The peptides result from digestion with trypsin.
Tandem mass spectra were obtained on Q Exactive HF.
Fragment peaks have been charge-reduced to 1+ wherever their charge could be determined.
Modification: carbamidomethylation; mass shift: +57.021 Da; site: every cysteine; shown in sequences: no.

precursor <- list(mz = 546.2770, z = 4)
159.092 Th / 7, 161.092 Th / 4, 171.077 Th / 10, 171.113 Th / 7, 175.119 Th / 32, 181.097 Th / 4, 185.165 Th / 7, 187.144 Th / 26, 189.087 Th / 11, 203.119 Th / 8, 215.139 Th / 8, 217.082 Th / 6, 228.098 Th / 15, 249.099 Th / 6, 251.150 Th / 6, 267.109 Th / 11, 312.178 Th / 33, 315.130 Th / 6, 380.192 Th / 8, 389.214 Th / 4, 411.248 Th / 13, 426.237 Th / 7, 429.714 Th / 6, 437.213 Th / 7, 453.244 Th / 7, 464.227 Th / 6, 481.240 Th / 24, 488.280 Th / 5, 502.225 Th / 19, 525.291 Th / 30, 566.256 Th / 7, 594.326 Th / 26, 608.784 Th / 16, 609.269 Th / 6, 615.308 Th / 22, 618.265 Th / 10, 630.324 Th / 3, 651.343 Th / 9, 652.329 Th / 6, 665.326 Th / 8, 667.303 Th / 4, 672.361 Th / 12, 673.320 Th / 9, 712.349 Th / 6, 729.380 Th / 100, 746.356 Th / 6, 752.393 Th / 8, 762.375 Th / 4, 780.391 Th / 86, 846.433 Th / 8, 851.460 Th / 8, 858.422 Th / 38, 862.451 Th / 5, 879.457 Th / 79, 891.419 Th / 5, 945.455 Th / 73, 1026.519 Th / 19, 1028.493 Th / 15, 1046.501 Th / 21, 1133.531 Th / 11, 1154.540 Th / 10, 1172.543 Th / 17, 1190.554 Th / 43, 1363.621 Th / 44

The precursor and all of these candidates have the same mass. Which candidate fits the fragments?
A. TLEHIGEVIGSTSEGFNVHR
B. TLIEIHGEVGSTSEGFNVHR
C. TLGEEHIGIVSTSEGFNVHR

Final answer: A, TLEHIGEVIGSTSEGFNVHR.

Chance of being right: 99%
Identified fragments: 175.119: y1 +R | 312.178: y2 +H | 411.248: y3 +V | 525.291: y4 +N | 672.361: y5 +F | 729.380: y6 +G | 858.422: y7 +E | 429.714: y7^2 | 945.455: y8 +S | 1046.501: y9 +T | 1133.531: y10 +S | 1190.554: y11 +G | 652.329: y12^2 +I | 215.139: b2 +TL | 481.240: b4 +EH | 594.326: b5 +I | 651.343: b6 +G | 780.391: b7 +E | 879.457: b8 +V | 712.349: y6-NH3 | 464.227: y8-H2O^2 | 1028.493: y9-H2O | 1172.543: y11-H2O | 762.375: b7-H2O | 187.144: a2 | 453.244: a4 | 752.393: a7 | 851.460: a8 | 161.092: int ST-CO | 171.077: int ST-H2O | 171.113: int IG | 189.087: int ST | 217.082: int SE | 249.099: int EH-H2O | 251.150: int HI | 267.109: int EH | 380.192: int LEH | 437.213: int EHIG